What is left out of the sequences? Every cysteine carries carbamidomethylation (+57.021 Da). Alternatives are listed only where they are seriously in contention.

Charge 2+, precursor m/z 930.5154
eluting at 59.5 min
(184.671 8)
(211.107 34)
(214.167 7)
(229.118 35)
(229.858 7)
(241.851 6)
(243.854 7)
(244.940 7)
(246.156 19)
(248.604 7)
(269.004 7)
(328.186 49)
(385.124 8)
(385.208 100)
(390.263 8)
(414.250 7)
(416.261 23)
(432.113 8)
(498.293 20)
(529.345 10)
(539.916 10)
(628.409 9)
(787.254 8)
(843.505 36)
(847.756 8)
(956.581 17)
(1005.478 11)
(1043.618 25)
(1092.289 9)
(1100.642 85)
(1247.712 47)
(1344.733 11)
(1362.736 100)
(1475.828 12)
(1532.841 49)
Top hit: [Acetyl]-SVVGIDFGSLNTVIAVAR
Estimated confidence: high, 99%
Also possible: none close
Mods: acetylation on the N-terminus
Chemical formula: C83H138N22O26
Share of listed intensity explained: 84%
Bond coverage: 13 of 17
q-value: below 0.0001
Source protein: Uncharacterized protein (CTHT_0029880, G0S8H3)
Position in protein: 2-19
Protein's organism: Chaetomium thermophilum
Observed mass: 1859.016 Da
Residues whose order the peaks leave open: S1-V2, N11-T12, A15-V16, A17-R18
Identified fragments:
  211.107 b2-H2O
  229.118 b2
  246.156 y2
  328.186 b3
  385.208 b4
  416.261 y4
  498.293 b5
  529.345 y5
  628.409 y6
  843.505 y8
  956.581 y9
  1043.618 y10
  1100.642 y11
  1247.712 y12
  1344.733 y13-H2O
  1362.736 y13
  1475.828 y14
  1532.841 y15

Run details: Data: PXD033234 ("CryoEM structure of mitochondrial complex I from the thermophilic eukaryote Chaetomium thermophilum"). The sample was prepared from Thermochaetoides thermophila. Recorded for this sample: material: purified mitochondrial complex I. enzyme=trypsin. Fragmentation: HCD; instrument: Orbitrap Fusion Lumos.